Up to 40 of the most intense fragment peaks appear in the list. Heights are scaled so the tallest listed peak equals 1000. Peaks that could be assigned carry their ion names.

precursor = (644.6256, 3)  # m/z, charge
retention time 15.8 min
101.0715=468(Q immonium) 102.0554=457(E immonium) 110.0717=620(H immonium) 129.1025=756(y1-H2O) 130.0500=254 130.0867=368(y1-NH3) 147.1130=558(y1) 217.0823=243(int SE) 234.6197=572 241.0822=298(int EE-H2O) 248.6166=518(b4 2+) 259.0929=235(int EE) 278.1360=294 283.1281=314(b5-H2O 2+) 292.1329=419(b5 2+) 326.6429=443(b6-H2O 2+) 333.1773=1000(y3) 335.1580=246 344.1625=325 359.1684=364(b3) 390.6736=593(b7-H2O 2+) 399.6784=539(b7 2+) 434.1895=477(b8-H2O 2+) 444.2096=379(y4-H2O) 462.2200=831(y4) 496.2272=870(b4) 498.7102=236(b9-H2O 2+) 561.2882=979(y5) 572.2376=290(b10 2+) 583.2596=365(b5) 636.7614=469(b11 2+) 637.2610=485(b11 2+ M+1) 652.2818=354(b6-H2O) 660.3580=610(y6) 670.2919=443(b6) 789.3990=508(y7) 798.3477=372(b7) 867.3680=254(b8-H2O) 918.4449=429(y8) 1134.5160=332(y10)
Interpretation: SRDHSSQSEEEVVEGEK (very strong, 99%)
Mods: none; Bonds covered: 12 of 16; Species: Homo sapiens; Precursor neutral mass: 1930.855 Da; Residues the ladder does not order: S1-D3, S8-E9, G15-E16

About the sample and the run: The specimen is from Homo sapiens. Recorded for this sample: strain: EBV-transformed B-lymphoblastoid cell line; material: cells; medium: RPMI with 10% fetal calf serum; extract: HLA-DQ bound peptides, anti-DQ affinity purification and acid elution; method: nano-LC C18, Q Exactive data-dependent acquisition, positive mode. Dissociation method: HCD.